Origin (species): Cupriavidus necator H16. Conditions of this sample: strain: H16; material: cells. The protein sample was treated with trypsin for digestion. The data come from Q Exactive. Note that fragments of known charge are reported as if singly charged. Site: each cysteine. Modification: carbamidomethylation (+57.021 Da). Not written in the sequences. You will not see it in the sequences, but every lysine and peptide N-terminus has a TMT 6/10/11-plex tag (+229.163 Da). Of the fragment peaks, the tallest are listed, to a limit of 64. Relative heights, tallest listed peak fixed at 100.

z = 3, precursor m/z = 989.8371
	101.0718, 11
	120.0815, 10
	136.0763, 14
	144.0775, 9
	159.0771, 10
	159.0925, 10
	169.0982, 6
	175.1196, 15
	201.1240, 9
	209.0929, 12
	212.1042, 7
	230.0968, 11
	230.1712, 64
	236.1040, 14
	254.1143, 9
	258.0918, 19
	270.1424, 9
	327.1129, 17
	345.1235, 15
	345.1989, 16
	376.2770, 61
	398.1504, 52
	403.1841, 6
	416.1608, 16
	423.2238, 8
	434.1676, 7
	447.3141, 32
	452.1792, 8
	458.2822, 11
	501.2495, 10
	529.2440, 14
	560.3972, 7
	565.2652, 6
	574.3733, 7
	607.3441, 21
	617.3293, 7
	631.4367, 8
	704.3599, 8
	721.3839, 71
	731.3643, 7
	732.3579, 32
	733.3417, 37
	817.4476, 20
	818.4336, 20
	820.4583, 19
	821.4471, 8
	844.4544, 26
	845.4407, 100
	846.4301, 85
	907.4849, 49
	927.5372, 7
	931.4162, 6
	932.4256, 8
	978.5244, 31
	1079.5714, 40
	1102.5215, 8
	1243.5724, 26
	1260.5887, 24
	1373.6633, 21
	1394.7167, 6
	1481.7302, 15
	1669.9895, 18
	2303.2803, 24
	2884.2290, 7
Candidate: N(deam)LCNIPCSALLSSDITASVNCAK
Match confidence: probable
Next best: n/a
PTMs: deamidation on N1; Theoretical neutral mass: 2966.4917 Da; Mass error: -0.8 ppm; Cleavages seen: 17 of 22; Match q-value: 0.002; Protein: Lysozyme C (LYZ, P00698); Residues: 92-114; Measured neutral mass: 2966.489 Da; Residues whose order the peaks leave open: C3-N4, P6-C7, S8-A9, S13-I15
Matched peaks:
* 159.0771 = int SA
* 201.1240 = int LS
* 230.0968 = int PC-28
* 230.1712 = intact tag
* 258.0918 = int PC
* 327.1129 = int PCS-18
* 345.1235 = int PCS
* 345.1989 = b1
* 376.2770 = y1
* 403.1841 = int LSSD
* 416.1608 = int PCSA
* 447.3141 = y2
* 458.2822 = b2
* 501.2495 = int LCNI
* 529.2440 = int PCSAL
* 607.3441 = y3
* 704.3599 = y4-17
* 721.3839 = y4
* 732.3579 = b4
* 817.4476 = a5
* 820.4583 = y5
* 845.4407 = b5
* 907.4849 = y6
* 978.5244 = y7
* 1079.5714 = y8
* 1102.5215 = b7
* 1243.5724 = b9-17
* 1260.5887 = b9
* 1373.6633 = b10
* 1394.7167 = y11
* 1481.7302 = y12